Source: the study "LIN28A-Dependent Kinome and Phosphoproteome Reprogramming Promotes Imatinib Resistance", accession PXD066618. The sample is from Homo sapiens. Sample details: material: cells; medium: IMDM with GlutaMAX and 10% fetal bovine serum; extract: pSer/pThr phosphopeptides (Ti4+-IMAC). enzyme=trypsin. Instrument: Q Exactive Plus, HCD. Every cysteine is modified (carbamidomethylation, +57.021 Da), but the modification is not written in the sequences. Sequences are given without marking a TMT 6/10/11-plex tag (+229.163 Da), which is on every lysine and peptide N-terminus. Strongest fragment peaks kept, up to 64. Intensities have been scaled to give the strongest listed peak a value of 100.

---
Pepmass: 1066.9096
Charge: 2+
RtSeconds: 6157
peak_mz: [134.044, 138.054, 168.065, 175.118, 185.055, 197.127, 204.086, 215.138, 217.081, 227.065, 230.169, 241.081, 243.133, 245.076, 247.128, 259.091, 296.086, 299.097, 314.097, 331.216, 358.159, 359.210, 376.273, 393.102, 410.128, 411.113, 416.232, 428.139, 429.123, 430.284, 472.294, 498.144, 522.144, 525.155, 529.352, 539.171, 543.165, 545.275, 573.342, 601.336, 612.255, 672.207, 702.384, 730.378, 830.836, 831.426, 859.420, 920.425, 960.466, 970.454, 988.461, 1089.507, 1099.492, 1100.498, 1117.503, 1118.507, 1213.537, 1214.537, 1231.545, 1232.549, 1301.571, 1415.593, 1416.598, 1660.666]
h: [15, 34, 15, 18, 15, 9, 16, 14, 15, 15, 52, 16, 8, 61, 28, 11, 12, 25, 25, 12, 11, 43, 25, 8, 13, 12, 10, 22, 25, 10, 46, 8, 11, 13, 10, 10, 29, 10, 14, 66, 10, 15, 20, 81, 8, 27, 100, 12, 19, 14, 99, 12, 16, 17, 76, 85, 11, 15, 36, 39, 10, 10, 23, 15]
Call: ELEEEEENS[+79.9663]DEDELD 99%
Modifications: phosphorylation on S9 | Bonds covered: 10 of 14 | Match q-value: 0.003 | Protein match: Serine/threonine-protein kinase 3 (STK3, Q13188) | Protein positions: 308-322 | Species: Homo sapiens | Specificity: one end was not made by the enzyme | Order not fixed by the main ion series: S9-E13
Fragment matches:
ion	m/z
y1	134.044
int LE-CO	215.138
int DE-CO	217.081
int DE-H2O	227.065
whole tag	230.169
int EE-H2O	241.081
int LE	243.133
int DE	245.076
y2	247.128
int EE	259.091
a1	331.216
y3-H2O	358.159
b1	359.210
b2	472.294
a3	573.342
b3	601.336
a4	702.384
b4	730.378
a5	831.426
b5	859.420
a6	960.466
b6-H2O	970.454
b6	988.461
a7	1089.507
b7-H2O	1099.492
b7-H2O 13C	1100.498
b7	1117.503
b7 13C	1118.507
b8-H2O	1213.537
b8-H2O 13C	1214.537
b8	1231.545
b8 13C	1232.549
b10-H3PO4	1415.593